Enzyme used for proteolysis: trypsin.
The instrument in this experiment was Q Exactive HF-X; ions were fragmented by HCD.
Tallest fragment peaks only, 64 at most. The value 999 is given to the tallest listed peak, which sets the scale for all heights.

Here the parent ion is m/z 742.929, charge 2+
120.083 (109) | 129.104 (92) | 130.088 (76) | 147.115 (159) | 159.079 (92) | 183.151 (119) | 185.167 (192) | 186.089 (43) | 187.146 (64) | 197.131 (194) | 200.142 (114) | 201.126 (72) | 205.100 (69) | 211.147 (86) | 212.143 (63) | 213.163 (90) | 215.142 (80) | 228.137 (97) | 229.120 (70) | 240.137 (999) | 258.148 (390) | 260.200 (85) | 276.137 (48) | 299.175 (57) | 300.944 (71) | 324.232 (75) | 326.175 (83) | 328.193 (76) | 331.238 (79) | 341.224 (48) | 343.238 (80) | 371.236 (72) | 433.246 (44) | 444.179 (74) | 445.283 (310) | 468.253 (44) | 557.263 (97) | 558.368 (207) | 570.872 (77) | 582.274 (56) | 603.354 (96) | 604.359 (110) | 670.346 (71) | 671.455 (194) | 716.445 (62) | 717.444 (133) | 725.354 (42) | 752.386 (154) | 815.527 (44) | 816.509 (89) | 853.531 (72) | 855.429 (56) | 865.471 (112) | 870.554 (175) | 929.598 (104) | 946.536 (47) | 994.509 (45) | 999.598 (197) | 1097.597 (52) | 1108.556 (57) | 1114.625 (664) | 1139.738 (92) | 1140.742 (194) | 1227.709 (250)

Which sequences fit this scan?
* GTVIDEQALINALK (confident, 99%)

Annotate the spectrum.
129.104 → y1-H2O
130.088 → y1-NH3
147.115 → y1
159.079 → b2
185.167 → internal VI-CO
186.089 → internal NA
200.142 → internal IN-CO
201.126 → internal TV
213.163 → internal VI
228.137 → internal IN
229.120 → internal ID
240.137 → b3-H2O
258.148 → b3
260.200 → y2
299.175 → internal INA
328.193 → internal VID
331.238 → y3
341.224 → internal LIN
343.238 → a4
371.236 → b4
444.179 → internal DEQA
445.283 → y4
468.253 → b5-H2O
558.368 → y5
671.455 → y6
725.354 → b7-H2O
853.531 → y8-NH3
870.554 → y8
999.598 → y9
1097.597 → y10-NH3
1114.625 → y10
1227.709 → y11
Likely co-fragmented peptide: FGATNELGIFEMR [z=2] - b2 205.100, b3 276.137, y4 582.274, y6 752.386, y7 865.471, y8 994.509, y9 1108.556